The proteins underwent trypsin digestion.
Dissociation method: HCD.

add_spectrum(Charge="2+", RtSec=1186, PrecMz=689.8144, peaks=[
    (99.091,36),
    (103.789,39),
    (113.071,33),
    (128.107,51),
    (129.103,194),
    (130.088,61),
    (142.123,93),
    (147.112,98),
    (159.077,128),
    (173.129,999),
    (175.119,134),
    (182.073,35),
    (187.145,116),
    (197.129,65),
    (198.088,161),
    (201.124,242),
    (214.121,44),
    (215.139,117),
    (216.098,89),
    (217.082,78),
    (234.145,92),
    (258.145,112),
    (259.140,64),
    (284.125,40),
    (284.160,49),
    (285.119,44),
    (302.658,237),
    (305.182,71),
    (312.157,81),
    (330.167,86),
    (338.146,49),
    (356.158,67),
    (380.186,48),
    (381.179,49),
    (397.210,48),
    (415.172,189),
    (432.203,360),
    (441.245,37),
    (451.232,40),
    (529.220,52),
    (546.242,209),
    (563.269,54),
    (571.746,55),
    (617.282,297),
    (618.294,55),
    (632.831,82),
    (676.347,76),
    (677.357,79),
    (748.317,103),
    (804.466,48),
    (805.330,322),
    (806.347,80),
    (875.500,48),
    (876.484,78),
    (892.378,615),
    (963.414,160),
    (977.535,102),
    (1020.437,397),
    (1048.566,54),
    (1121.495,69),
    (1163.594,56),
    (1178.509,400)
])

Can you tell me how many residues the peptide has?
14 residues long.

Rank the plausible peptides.
SIGTGASGMANPC[Carbamidomethyl]R, 0.99

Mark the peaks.
y1 at 175.119, y3 at 432.203, y4 at 546.242, y5 at 617.282, y6 at 748.317, y8 at 892.378, y9 at 963.414, y10 at 1020.437, y11 at 1121.495, y12 at 1178.509, b2 at 201.124, b3 at 258.145, y3-NH3 at 415.172, y4-NH3 at 529.220, a2 at 173.129, int(GT) at 159.077, int(GTG-H2O) at 198.088, int(GTG) at 216.098

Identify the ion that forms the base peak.
At m/z 173.129: a2, corresponding to the first 2 residues (SI), charge 1+, minus CO.

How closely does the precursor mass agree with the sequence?
The calculated m/z is 689.8137, so the error is +1.0 ppm.

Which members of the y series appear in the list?
y1, y3, y4, y5, y6, y8, y9, y10, y11 and y12.